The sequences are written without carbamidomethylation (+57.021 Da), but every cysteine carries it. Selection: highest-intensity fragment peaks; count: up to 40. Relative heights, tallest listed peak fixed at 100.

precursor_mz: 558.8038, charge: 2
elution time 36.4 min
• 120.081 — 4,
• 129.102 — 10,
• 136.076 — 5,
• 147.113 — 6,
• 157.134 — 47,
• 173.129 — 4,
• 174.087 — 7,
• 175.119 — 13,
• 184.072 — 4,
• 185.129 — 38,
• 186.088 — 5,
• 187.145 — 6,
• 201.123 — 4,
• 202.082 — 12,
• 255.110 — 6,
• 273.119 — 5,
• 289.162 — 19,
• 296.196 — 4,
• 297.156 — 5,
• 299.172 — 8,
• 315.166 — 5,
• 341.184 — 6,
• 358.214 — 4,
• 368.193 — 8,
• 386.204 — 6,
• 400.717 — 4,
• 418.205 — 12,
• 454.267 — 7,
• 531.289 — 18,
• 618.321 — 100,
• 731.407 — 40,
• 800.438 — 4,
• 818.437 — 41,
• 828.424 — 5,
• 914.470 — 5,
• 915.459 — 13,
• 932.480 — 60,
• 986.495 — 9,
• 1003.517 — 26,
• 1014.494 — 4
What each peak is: 175.12 = y1 +R, 289.16 = y2 +N, 418.21 = y3 +E, 531.29 = y4 +L, 618.32 = y5 +S, 731.41 = y6 +L, 818.44 = y7 +S, 932.48 = y8 +N, 1003.52 = y9 +A, 185.13 = b2 +LA, 299.17 = b3 +N, 386.20 = b4 +S, 400.72 = y7-H2O++, 914.47 = y8-H2O, 915.46 = y8-NH3, 986.50 = y9-NH3, 368.19 = b4-H2O, 157.13 = a2, 173.13 = SL-CO internal, 174.09 = NS-CO internal, 184.07 = NS-H2O internal, 186.09 = AN internal, 201.12 = SL internal, 202.08 = NS internal, 255.11 = ANS-H2O internal, 273.12 = ANS internal, 297.16 = NSL-H2O internal, 315.17 = NSL internal
Leading candidate: LANSLSLENR [secure]
Modifications: none; Elemental formula: C46H81N15O17; Share of listed intensity explained: 89%; Cleavages seen: 9 of 9; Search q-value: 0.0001; Protein match: Vitellogenin domain-containing protein (apobb.1, A0A8C4GX89); Position in protein: 3080-3089; Protein's organism: Dicentrarchus labrax; Precursor neutral mass: 1115.593 Da; Residues the ladder does not order: none

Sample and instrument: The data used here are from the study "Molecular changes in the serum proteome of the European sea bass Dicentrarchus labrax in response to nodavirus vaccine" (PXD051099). The origin of the sample is Dicentrarchus labrax. Sample conditions: material: blood serum. The proteins underwent trypsin digestion. MS used: Orbitrap Exploris 480.